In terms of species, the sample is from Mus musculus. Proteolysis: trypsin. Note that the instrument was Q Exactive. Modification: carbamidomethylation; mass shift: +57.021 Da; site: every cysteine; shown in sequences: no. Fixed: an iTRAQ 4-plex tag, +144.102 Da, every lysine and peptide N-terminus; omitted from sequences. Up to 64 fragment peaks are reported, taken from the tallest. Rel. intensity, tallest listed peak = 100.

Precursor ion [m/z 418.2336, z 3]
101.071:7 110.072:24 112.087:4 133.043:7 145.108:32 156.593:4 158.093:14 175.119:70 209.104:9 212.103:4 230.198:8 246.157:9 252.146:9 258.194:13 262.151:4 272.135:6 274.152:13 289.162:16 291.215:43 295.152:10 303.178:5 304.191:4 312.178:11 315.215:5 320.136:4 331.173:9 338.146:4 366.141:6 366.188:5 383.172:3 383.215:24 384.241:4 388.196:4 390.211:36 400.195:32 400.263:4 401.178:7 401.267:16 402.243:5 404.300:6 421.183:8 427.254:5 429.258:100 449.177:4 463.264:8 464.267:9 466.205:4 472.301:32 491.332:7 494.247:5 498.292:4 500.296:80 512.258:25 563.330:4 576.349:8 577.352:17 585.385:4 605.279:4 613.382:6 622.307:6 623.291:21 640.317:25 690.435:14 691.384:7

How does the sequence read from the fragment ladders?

The 3+ precursor ion, m/z 418.2336, has neutral mass 1251.679 Da.

y fragments, read from the C-terminus, starting with one water and one proton (19.018):
y1 175.119: +156.101 = R
y2 312.178: +137.059 = H
y3 383.215: +71.037 = A
y4 512.258: +129.043 = E
y5 640.317: +128.059 = Q
Going from the last y ion to the whole peptide (MH+): 612.37 = residues not identified by this step

b series, read from the N-terminus, starting from a proton (1.007):
b1 258.194: +257.187 = L/I with the terminal +144.10
b2 315.215: +57.021 = G
b3 429.258: +114.043 = N
b4 500.296: +71.038 = A
b5 613.382: +113.086 = L/I

The match is the peptide IGNALQEAHR. Its calculated mass is 1251.681 Da. The steps do not tell L from I, so the letters chosen there are not shown by the ladders.

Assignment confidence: 99%
Explained peaks: 429.26: b3, 500.30: b4, 175.12: y1, 145.11: cleaved tag, 472.30: a4, 512.26: y4, 640.32: y5, 110.07: imm H, 383.22: y3, 623.29: y5-NH3, 401.27: a3, 158.09: y1-NH3, 258.19: b1, 312.18: y2, 295.15: y2-NH3, 209.10: internal AH, 230.20: a1, 101.07: imm Q, 613.38: b5, 622.31: y5-H2O, 366.19: y3-NH3, 494.25: y4-H2O, 315.22: b2, 338.15: internal EAH, 320.14: internal EAH-H2O, 156.59: y2(2+), 112.09: imm R-NH3, 466.21: internal QEAH, 585.39: a5